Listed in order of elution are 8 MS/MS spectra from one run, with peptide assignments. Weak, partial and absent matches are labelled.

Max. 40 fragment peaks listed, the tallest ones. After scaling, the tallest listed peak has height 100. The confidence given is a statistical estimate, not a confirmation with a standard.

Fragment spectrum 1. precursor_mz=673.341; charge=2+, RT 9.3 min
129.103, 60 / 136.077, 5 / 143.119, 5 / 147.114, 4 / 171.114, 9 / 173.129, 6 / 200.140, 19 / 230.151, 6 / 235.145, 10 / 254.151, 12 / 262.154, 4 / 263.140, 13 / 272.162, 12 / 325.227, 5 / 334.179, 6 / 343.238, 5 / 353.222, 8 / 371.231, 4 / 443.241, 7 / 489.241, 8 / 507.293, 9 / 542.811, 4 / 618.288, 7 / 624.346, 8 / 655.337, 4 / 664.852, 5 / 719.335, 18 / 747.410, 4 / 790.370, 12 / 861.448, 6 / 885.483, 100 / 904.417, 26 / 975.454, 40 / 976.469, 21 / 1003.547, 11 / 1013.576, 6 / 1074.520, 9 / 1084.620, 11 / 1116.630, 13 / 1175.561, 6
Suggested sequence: VATVANATEGEAGR
Confidence in the match: almost certain, 99%
Mods: none | Protein: Invasin/intimin cell-adhesion (DEACI_1512, A0A8S0W872) | Organism: Acididesulfobacillus acetoxydans | Order taken from the database: V1-A2, G10-R14
Interpreted peaks: 143.12 is a2; 171.11 is b2; 254.15 is b3-H2O; 272.16 is b3; 343.24 is a4; 353.22 is b4-H2O; 371.23 is b4; 489.24 is y5; 618.29 is y6; 719.34 is y7; 790.37 is y8; 904.42 is y9; 975.45 is y10; 1074.52 is y11; 1175.56 is y12
Likely co-fragmented peptide: VYAKPLVQGESR/2 at m/z 673.88, with 262.15 is y2; 263.14 is b2; 334.18 is b3; 885.48 is y8; 1013.58 is y9; 1084.62 is y10

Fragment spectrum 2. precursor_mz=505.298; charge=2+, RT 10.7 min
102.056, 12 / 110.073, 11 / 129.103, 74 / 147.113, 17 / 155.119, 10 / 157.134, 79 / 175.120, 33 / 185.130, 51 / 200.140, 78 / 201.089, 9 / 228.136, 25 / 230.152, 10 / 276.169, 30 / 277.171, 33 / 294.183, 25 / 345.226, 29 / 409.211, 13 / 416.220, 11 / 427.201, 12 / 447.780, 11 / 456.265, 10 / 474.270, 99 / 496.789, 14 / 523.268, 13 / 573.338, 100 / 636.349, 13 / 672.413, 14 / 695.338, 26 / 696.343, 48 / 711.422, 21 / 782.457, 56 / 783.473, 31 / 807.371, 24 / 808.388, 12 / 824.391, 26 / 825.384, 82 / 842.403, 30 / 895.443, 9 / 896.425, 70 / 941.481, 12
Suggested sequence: NIASGVAHIK
Confidence in the match: highly likely, 90%
Mods: none | Protein: Small ribosomal subunit protein uS11 (rpsK, A0A8S0XAN7) | Organism: Acididesulfobacillus acetoxydans | Order taken from the database: N1-I2, S4-I9
Interpreted peaks: 110.07 is immonium H; 129.10 is y1-H2O; 147.11 is y1; 200.14 is a2; 228.14 is b2; 496.79 is p-NH3(2+); 711.42 is y7; 782.46 is y8
Likely co-fragmented peptide: TKGEPGTGNVVEAVR/3 at m/z 505.27, with 175.12 is y1; 230.15 is b2; 345.23 is y3; 474.27 is y4; 573.34 is y5; 842.40 is b9

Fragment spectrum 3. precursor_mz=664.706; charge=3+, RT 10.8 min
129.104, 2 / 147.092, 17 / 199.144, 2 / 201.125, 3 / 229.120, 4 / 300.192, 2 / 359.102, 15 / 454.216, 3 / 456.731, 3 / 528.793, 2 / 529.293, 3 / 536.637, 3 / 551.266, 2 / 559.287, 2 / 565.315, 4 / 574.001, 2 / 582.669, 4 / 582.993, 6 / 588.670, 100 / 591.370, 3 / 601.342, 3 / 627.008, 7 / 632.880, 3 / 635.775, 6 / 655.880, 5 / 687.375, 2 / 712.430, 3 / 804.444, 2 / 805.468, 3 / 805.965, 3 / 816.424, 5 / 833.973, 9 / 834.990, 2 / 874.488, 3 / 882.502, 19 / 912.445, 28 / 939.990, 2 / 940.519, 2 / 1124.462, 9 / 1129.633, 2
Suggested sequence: IDPGGEIETRPIKGTRPR
Confidence in the match: highly likely, 90%
Mods: none | Protein: aminodeoxychorismate synthase (DEACI_1827, A0A8S0WNA5) | Organism: Acididesulfobacillus acetoxydans | Order taken from the database: I1-D2, G5-E6, R10-R18
Interpreted peaks: 201.13 is a2; 229.12 is b2; 588.67 is y16(3+); 591.37 is y10(2+); 655.88 is y11(2+); 712.43 is y12(2+); 805.47 is y14(2+); 805.97 is y14(2+)+i; 833.97 is y15(2+); 882.50 is y16(2+); 912.45 is b9

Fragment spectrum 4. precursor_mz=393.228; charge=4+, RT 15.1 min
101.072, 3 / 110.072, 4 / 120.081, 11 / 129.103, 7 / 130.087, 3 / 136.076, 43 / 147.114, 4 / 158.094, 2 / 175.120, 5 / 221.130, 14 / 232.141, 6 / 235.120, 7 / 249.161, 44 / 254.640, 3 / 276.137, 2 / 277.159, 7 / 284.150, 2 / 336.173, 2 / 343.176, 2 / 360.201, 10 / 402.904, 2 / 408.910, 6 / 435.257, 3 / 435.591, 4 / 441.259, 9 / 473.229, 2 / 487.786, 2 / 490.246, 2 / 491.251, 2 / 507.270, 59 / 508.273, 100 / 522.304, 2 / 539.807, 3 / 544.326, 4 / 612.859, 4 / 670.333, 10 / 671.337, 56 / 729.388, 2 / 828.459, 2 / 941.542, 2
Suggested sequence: TFPHLVTDRDLKK
Confidence in the match: highly likely, 90%
Mods: none | Protein: 2-iminoacetate synthase (DEACI_0836, A0A8S0WLT5) | Organism: Acididesulfobacillus acetoxydans | Order taken from the database: T1-F2, V6-K12
Interpreted peaks: 110.07 is immonium H; 120.08 is immonium F; 129.10 is y1-H2O; 130.09 is y1-NH3; 147.11 is y1; 221.13 is a2; 408.91 is y10(3+); 441.26 is y11(3+); 487.79 is y8(2+); 544.33 is y9(2+); 612.86 is y10(2+)

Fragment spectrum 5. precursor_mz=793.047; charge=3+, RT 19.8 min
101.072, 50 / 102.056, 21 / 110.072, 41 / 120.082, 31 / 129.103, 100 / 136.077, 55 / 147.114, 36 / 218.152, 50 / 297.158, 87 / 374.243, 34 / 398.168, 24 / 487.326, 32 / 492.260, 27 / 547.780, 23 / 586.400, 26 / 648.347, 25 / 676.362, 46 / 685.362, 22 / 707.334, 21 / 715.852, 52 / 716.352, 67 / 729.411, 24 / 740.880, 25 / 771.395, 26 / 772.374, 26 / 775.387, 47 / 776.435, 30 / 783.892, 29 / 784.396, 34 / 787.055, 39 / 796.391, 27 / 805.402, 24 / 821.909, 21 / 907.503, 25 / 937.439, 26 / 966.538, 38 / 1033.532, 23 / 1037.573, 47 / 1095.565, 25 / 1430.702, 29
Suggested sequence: FSEKNESGM[+15.9949]QWADQHVIGVAK
Confidence in the match: highly likely, 90%
Mods: oxidation on M9 | Protein: Ferritin- like diiron domain protein (DEACI_0288, A0A8S0WDX7) | Organism: Acididesulfobacillus acetoxydans | Order taken from the database: F1-E6, S7-M9, Q10-W11, D13-H15, G18-V19
Interpreted peaks: 101.07 is immonium Q; 102.06 is immonium E; 110.07 is immonium H; 120.08 is immonium F; 129.10 is y1-H2O; 147.11 is y1; 218.15 is y2; 374.24 is y4; 487.33 is y5; 586.40 is y6; 676.36 is y12(2+); 740.88 is y13-H2O(2+); 787.06 is p-H2O(3+); 821.91 is y15(2+); 966.54 is y9; 1037.57 is y10

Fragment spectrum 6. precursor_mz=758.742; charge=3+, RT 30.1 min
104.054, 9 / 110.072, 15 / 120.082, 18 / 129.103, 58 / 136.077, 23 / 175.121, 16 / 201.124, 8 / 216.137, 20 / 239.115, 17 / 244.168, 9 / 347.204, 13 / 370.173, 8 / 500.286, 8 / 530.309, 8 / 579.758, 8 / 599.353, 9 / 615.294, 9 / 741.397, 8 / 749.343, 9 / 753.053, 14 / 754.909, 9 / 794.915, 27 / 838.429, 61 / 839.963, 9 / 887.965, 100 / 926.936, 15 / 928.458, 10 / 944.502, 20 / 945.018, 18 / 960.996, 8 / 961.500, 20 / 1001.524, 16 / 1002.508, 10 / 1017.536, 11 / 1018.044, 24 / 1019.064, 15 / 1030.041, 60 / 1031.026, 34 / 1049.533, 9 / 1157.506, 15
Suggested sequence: SKGNIVSPEEIINRFGADTAR
Confidence in the match: highly likely, 90%
Mods: none | Protein: Leucine--tRNA ligase (leuS, A0A8S0VVF4) | Organism: Acididesulfobacillus acetoxydans | Order taken from the database: S1-K2, P8-D18, T19-A20
Interpreted peaks: 120.08 is immonium F; 175.12 is y1; 216.14 is b2; 347.20 is y3; 370.17 is b4-NH3; 500.29 is b5; 599.35 is b6; 753.05 is p-NH3(3+); 794.92 is y14(2+); 838.43 is y15(2+); 887.97 is y16(2+); 944.50 is y17(2+); 1001.52 is y18(2+); 1030.04 is y19(2+)

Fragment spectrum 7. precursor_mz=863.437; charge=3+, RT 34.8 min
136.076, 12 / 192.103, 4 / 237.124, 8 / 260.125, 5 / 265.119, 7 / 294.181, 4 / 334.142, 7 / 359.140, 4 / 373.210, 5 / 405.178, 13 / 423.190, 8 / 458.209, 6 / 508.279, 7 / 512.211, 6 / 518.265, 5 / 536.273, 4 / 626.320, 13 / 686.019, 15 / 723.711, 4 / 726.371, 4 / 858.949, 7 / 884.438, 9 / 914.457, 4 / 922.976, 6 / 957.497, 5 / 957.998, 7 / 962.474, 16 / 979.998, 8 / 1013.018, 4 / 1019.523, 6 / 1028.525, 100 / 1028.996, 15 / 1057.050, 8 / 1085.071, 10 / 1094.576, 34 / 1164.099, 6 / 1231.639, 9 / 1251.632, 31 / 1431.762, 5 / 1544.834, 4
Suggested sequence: GAM[+15.9949]SLAQGGAALANNVKEGWDDVVAK
Confidence in the match: about even, 60%
Also possible: none of these [about even, 40%]
Interpreted peaks: 458.21 is b5-H2O; 957.50 is y19(2+); 958.00 is y19(2+)+i; 1013.02 is y20-NH3(2+); 1057.05 is y21(2+)
Likely co-fragmented peptide: YTSALPNQGDLSLHPIGTGPFMFK/3 at m/z 864.44, with 265.12 is b2; 294.18 is y2; 423.19 is b4; 536.27 is b5; 884.44 is y8; 1094.58 is y10; 1544.83 is y14

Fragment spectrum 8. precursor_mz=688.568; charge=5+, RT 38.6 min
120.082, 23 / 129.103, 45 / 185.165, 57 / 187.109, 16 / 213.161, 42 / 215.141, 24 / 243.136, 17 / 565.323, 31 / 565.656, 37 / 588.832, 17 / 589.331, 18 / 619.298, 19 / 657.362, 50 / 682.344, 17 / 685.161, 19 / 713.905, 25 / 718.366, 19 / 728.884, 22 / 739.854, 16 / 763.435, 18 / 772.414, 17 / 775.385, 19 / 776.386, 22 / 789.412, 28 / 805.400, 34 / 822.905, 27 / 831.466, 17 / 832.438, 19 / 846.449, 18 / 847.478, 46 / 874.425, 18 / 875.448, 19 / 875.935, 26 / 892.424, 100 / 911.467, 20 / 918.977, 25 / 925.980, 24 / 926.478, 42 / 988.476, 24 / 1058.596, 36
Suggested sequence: SVVKDPFDRVNTGDNTPAVIHYNIVAGDRIR
Confidence in the match: about even, 60%
Also possible: none of these [about even, 40%]
Interpreted peaks: 120.08 is immonium F; 187.11 is b2; 565.32 is y15(3+); 565.66 is y15(3+)+i; 588.83 is y10(2+); 589.33 is y10(2+)+i; 657.36 is y11(2+); 685.16 is p-NH3(5+); 713.91 is y12(2+); 763.44 is y13(2+); 822.91 is b15(2+); 847.48 is y15(2+)
Likely co-fragmented peptide: VLVEKFDIGGISSVEDDLK/3 at m/z 688.38, with 213.16 is b2; 619.30 is y5; 718.37 is y6; 805.40 is y7; 831.47 is b7; 892.42 is y8; 1058.60 is b10

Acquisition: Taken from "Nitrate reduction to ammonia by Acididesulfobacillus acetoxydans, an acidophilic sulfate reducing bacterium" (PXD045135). The origin of the sample is Acididesulfobacillus acetoxydans. Experimental condition: strain: DSM 29876; material: cells; medium: anoxic basal medium with glycerol and yeast extract; time: mid-exponential phase; treatment: nitrate as electron acceptor (20 mM nitrate). Protease used: trypsin. For these measurements the instrument was Orbitrap Exploris 480 and fragmentation was done by HCD.